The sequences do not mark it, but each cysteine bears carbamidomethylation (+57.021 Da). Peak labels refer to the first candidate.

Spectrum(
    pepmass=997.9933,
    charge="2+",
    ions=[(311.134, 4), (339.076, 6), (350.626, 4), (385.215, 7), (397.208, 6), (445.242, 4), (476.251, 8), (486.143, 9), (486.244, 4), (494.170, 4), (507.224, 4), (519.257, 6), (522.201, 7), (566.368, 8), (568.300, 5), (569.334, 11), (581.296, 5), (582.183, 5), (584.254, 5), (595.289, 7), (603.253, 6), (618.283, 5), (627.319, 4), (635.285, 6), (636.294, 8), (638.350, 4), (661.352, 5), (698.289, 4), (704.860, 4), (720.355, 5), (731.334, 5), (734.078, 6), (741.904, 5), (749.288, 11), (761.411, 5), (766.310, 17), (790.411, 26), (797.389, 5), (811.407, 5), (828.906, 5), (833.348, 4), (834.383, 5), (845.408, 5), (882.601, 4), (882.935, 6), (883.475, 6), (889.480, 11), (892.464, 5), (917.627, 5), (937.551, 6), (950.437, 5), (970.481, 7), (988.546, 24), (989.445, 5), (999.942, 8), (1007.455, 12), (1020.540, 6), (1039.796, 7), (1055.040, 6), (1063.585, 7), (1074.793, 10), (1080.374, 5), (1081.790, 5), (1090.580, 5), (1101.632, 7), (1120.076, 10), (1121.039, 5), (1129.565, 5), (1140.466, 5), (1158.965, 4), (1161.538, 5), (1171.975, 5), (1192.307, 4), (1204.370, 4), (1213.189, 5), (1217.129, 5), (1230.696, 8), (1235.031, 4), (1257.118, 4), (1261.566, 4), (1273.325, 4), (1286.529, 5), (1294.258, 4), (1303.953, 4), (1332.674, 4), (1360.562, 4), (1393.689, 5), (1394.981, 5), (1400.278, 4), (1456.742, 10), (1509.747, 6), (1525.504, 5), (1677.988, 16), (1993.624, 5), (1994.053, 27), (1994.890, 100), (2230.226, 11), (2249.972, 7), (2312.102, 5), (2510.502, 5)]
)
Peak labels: 476.251 -> y4 | 790.411 -> y7 +SNL | 889.480 -> y8 +V | 445.242 -> y8++ | 988.546 -> y9 +V | 1101.632 -> y10 +I | 603.253 -> b5 | 766.310 -> b6 +Y | 1007.455 -> b8 +QI | 749.288 -> b6-NH3 | 989.445 -> b8-H2O
Sequence: DLMENYQIVVSNLATER (prob. 0.90)
PTMs: none
Elemental formula: C85H139N23O30S
Explained intensity: 17%
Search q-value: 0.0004

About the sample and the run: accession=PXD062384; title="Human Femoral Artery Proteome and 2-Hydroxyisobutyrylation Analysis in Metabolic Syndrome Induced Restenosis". Sample species: Homo sapiens. The digestion used trypsin. MS used: timsTOF Pro. Charge deconvolution was applied to those fragments whose charge was readable.